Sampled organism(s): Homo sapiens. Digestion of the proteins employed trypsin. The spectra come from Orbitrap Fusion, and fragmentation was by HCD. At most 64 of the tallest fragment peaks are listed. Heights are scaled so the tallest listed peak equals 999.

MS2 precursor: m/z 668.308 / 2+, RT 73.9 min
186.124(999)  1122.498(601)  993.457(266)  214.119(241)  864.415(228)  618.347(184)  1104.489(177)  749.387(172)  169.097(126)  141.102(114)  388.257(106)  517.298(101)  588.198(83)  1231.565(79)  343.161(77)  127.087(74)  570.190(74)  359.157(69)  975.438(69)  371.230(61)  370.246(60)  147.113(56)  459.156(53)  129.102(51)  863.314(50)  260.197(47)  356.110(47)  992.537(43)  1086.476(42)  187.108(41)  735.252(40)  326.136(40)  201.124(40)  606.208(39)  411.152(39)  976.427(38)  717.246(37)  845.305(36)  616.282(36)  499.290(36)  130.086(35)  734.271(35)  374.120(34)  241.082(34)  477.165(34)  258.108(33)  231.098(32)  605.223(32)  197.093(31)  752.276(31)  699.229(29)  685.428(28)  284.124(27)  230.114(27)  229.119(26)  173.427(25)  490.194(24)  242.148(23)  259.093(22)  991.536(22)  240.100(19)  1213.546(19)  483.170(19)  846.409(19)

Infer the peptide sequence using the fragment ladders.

From precursor m/z 668.308 and charge 2+, the neutral mass comes to 1334.601 Da.

y series, C-terminal residue first, counted from water plus a proton (19.018):
y1 147.113: +128.095 = K
y2 260.197: +113.084 = L/I
y3 388.257: +128.060 = Q
y4 517.298: +129.041 = E
y5 618.347: +101.049 = T
y6 749.387: +131.040 = M
y7 864.415: +115.028 = D
y8 993.457: +129.042 = E
y9 1122.498: +129.041 = E
From the final y ion to the whole peptide (MH+): 213.11 = a gap that fits G + R, or N + V (order open)

b series | from N-terminus | start H+ (1.007):
b2 214.119: +213.112 = a gap that fits G + R, or N + V (order open)
b3 343.161: +129.042 = E

Result: <213.112>EEDMTEQLK, incomplete where a mass is shown. Read L as L or I.

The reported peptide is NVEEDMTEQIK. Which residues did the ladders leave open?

The gap of 213.112 is NV, calculated 213.111.
Total: 1334.602 Da calculated, 1334.601 Da from the precursor.

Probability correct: 0.99
Marked peaks: y1+ (147.113), y2+ (260.197), y3+ (388.257), y4+ (517.298), y5+ (618.347), y6+ (749.387), y7+ (864.415), y8+ (993.457), y9+ (1122.498), b2+ (214.119), b3+ (343.161), y1-H2O+ (129.102), y1-NH3+ (130.086), y3-H2O+ (370.246), y3-NH3+ (371.230), y4-H2O+ (499.290), y7-H2O+ (846.409), y8-H2O+ (975.438), y8-NH3+ (976.427), y9-H2O+ (1104.489), b2-NH3+ (197.093), b3-NH3+ (326.136), a2+ (186.124), internal VE-CO (201.124), internal VE (229.119), internal EQ-CO (230.114), internal TE (231.098), internal EQ-H2O (240.100), internal EE-H2O (241.082), internal QI (242.148), internal EQ (258.108), internal EE (259.093), internal EED-H2O (356.110), internal TEQ (359.157), internal EED (374.120), internal EDMT (477.165), internal MTEQ (490.194)